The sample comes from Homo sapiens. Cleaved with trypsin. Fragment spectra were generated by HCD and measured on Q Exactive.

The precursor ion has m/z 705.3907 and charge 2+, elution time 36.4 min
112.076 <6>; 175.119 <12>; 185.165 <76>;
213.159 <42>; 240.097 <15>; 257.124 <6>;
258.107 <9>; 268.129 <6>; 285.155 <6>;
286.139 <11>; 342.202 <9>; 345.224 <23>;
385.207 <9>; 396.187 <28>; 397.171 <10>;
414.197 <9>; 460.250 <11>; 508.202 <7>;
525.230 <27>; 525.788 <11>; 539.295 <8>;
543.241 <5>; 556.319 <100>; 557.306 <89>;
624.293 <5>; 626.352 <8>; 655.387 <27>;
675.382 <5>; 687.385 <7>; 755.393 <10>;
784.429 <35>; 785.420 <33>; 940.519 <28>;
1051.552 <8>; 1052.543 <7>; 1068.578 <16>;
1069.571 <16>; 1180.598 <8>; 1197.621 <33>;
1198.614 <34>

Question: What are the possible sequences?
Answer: VIEQK[+27.9949]EVPNGLR 0.90

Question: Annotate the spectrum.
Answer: y(1) at 175.119; a(2) at 185.165; b(2) at 213.159; int. EQ-H2O at 240.097; int. EQ at 258.107; int. K[+27.9949]E-H2O at 268.129; int. QK[+27.9949] at 285.155; int. K[+27.9949]E at 286.139; b(3) at 342.202; y(3) at 345.224; int. K[+27.9949]EV at 385.207; int. EQK[+27.9949]-H2O at 396.187; int. EQK[+27.9949] at 414.197; y(9)-H2O++ at 525.788; y(5)-NH3 at 539.295; int. EQK[+27.9949]E at 543.241; y(5) at 556.319; b(5) at 626.352; y(6) at 655.387; b(6) at 755.393; y(7) at 784.429; y(8) at 940.519; y(9)-NH3 at 1051.552; y(9) at 1068.578; y(10)-NH3 at 1180.598; y(10) at 1197.621